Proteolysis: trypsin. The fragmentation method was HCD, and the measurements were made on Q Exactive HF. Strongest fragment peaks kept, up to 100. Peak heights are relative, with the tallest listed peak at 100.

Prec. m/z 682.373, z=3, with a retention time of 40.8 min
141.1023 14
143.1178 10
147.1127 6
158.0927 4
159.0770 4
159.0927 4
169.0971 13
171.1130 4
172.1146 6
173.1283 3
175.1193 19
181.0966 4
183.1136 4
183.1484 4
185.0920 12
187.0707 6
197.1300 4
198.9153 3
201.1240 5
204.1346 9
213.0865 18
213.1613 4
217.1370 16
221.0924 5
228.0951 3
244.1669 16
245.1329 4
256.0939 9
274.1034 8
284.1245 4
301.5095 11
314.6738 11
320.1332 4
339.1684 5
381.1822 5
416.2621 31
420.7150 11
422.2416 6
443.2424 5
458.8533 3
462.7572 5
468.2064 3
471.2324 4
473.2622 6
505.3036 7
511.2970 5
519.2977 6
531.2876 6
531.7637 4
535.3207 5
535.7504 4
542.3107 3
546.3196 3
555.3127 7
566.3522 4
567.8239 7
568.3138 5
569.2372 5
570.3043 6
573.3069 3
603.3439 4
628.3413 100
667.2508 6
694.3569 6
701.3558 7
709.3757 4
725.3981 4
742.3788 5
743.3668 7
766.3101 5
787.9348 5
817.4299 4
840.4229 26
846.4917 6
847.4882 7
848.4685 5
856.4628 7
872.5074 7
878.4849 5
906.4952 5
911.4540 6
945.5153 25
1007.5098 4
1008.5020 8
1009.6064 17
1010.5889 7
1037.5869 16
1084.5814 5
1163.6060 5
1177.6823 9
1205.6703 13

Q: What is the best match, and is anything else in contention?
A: YGIHVRPTLPAPDPDAAVR
Assignment confidence: 0.99

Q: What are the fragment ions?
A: y6 at 628.3413, y4 at 416.2621, y8 at 840.4229, y1 at 175.1193, internal-PD at 213.0865, b9 at 1037.5869, internal-PA-CO at 141.1023, b11 at 1205.6703, internal-PA at 169.0971, internal-PD-CO at 185.0920, y8 2+ at 420.7150, y6 2+ at 314.6738, internal-GI-CO at 143.1178, a11 at 1177.6823, y10 at 1008.5020, y16 2+ at 856.4628, b10 2+ at 567.8239, y7 at 743.3668, y9 at 911.4540, y5 at 531.2876, b9 2+ at 519.2977, b5 at 570.3043, internal-DA at 187.0707, a4 at 443.2424, b8 2+ at 462.7572, b2 at 221.0924, b8-H2O at 906.4952, y15 2+ at 787.9348, b13 2+ at 709.3757, b11 2+ at 603.3439, b4 at 471.2324, internal-APD at 284.1245, internal-DA-CO at 159.0770, internal-GI at 171.1130, y1-NH3 at 158.0927, a5 at 542.3107